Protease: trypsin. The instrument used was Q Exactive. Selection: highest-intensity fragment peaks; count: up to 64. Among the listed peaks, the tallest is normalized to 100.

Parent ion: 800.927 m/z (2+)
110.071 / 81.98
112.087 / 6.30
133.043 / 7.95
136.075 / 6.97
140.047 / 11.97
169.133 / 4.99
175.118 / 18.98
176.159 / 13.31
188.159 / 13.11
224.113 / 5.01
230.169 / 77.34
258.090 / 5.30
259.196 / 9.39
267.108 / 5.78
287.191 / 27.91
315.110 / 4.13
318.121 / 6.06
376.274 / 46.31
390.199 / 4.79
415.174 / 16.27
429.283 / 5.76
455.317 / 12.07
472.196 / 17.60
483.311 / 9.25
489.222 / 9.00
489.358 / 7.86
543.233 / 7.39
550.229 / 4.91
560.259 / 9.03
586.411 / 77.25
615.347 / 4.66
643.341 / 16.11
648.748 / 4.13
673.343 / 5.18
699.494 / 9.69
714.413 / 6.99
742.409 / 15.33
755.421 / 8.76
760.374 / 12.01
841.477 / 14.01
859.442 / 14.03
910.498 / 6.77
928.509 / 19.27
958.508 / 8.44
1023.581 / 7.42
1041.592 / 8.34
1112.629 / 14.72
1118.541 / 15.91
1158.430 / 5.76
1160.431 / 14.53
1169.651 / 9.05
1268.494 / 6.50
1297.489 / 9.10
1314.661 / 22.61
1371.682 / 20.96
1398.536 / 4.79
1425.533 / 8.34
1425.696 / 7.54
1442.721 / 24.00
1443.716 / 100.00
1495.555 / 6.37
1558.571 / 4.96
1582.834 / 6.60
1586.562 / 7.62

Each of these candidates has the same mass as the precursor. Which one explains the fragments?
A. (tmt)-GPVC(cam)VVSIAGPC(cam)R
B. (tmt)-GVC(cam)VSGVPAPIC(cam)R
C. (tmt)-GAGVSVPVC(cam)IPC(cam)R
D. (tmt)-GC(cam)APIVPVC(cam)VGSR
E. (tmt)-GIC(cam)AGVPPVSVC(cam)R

A, that is, (tmt)-GPVC(cam)VVSIAGPC(cam)R. A count of matched b and y ions gives 18 for A, 3 for B, 4 for C, 4 for D and 3 for E.

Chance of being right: 99%
Peak labels: 112.087 is Imm-R-NH3, 133.043 is Imm-C(cam), 175.118 is y1, 230.169 is cleaved tag, 259.196 is a1, 287.191 is b1, 315.110 is internal-GPC(cam), 318.121 is y2-NH3, 415.174 is y3-NH3, 455.317 is a3, 472.196 is y4-NH3, 483.311 is b3, 489.222 is y4, 543.233 is y5-NH3, 560.259 is y5, 615.347 is a4, 643.341 is b4, 673.343 is y6, 714.413 is a5, 742.409 is b5, 760.374 is y7, 841.477 is b6, 859.442 is y8, 910.498 is b7-H2O, 928.509 is b7, 958.508 is y9, 1023.581 is b8-H2O, 1041.592 is b8, 1112.629 is b9, 1118.541 is y10, 1169.651 is b10, 1314.661 is y12